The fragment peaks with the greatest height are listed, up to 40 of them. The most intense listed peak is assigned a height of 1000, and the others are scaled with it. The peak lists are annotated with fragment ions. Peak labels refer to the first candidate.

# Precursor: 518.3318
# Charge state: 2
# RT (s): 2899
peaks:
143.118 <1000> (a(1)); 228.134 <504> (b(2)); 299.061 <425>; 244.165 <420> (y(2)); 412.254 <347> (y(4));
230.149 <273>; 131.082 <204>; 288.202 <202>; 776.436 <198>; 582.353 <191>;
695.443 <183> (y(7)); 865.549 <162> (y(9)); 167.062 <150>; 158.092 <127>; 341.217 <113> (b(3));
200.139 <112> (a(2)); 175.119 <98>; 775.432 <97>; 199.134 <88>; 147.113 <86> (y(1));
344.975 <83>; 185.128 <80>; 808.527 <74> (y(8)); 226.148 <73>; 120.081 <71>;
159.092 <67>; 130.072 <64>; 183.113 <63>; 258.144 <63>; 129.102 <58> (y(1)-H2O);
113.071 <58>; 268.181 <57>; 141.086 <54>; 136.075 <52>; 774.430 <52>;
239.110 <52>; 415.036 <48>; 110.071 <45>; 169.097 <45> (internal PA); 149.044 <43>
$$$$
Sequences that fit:
- (cam)-LGLLGLPAPK - 85%
Modifications: carbamidomethylation on the N-terminus; Molecular formula: C49H86N12O12; Calculated mass: 1034.6488 Da; Matched intensity: 50%; Bond coverage: 6 of 9; From protein: Cell division cycle 5-like protein (CDC5L, Q99459); Position in protein: 478-487; Species: Homo sapiens; Neutral mass: 1034.649 Da; Order taken from the database: L4-L6, P7-A8

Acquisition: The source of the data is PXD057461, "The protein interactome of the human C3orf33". The sample comes from Homo sapiens. Sample details: strain: U2OS; material: cells; genotype: stable expression of 3xFlag-tagged C3orf33; treatment: anti-Flag affinity purification; medium: DMEM high glucose with 10% FBS; extract: anti-Flag bead eluate (3xFlag peptide competition). Digestion was done with trypsin. The experiment used Q Exactive as its mass spectrometer.